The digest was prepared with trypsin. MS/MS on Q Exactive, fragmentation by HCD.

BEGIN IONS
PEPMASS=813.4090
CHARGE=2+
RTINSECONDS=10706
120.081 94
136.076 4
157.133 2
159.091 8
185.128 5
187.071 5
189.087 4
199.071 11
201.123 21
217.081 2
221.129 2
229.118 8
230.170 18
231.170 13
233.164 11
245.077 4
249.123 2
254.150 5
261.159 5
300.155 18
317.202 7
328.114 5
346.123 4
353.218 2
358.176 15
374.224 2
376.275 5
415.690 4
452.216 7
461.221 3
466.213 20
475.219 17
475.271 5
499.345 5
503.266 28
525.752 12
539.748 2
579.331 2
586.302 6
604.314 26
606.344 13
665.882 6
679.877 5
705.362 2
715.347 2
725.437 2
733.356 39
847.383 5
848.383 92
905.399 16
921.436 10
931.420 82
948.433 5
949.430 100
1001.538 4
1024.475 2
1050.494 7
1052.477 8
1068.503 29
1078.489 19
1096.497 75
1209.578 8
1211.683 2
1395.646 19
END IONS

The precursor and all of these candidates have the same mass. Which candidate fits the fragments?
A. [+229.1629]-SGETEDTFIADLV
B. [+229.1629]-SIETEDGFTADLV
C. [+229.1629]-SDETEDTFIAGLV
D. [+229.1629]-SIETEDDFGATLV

A, that is, [+229.1629]-SGETEDTFIADLV. Totals of matched b and y ions: 11 for A, 4 for B, 3 for C and 3 for D.

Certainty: 99%
Fragment matches:
120.08  imm. F
157.13  IA-CO internal
185.13  IA internal
187.07  GE internal
189.09  DT-CO internal
199.07  DT-H2O internal
201.12  DL-CO internal
217.08  DT internal
221.13  TF-CO internal
229.12  DL internal
230.17  cleaved tag
231.17  y2+
233.16  FI-CO internal
245.08  ED internal
249.12  TF internal
261.16  FI internal
300.16  IAD internal
317.20  b1+
328.11  TED-H2O internal
346.12  TED internal
374.22  b2+
475.27  a3+
503.27  b3+
586.30  b4-H2O+
604.31  b4+
705.36  a5+
715.35  b5-H2O+
733.36  b5+
848.38  b6+
921.44  a7+
931.42  b7-H2O+
949.43  b7+
1068.50  a8+
1078.49  b8-H2O+
1096.50  b8+
1209.58  b9+
1395.65  b11+